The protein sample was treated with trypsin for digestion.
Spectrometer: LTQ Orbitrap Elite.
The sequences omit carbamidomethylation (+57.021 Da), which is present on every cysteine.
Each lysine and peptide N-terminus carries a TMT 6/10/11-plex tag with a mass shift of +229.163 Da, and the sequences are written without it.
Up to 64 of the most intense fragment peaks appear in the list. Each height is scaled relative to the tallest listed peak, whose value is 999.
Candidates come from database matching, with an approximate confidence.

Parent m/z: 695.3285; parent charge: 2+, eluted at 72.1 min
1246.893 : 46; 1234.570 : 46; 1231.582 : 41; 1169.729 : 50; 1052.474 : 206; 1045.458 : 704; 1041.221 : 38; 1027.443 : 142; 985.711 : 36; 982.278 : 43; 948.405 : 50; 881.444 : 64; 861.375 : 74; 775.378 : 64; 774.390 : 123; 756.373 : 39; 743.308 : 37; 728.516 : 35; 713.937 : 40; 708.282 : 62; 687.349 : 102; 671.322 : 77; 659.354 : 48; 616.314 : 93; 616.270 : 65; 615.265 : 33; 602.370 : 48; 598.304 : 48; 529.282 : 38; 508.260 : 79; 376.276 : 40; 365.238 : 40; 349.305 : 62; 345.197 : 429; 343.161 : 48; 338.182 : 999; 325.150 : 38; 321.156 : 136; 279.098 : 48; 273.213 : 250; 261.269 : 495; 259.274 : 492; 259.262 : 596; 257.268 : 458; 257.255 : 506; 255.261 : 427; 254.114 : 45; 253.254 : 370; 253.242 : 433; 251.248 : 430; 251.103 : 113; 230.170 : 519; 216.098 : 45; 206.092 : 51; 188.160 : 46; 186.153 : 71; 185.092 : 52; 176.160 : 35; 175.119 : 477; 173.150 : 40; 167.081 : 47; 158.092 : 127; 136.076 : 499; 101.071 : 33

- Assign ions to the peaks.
  136.076	imm(Y)
158.092	y1-NH3
175.119	y1
230.170	tag ion
321.156	y2-NH3
338.182	y2
343.161	internal-PSSA
345.197	b1
529.282	b3
598.304	b4-H2O
616.270	y4
616.314	b4
659.354	a5
687.349	b5
756.373	b6-H2O
774.390	b6
861.375	y7
948.405	y8
1027.443	y9-H2O
1045.458	y9
1052.474	b8

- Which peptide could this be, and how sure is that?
  DPSSASYDYR, probability 99%

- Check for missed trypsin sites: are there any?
  It has none.

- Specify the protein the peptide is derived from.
  Ion transport domain-containing protein (MGAL_10B009015, A0A8B6GIP7), residues 1103 to 1112.

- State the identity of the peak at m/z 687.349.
  m/z 687.349 = b5; the first 5 residues (DPSSA), charge 1+.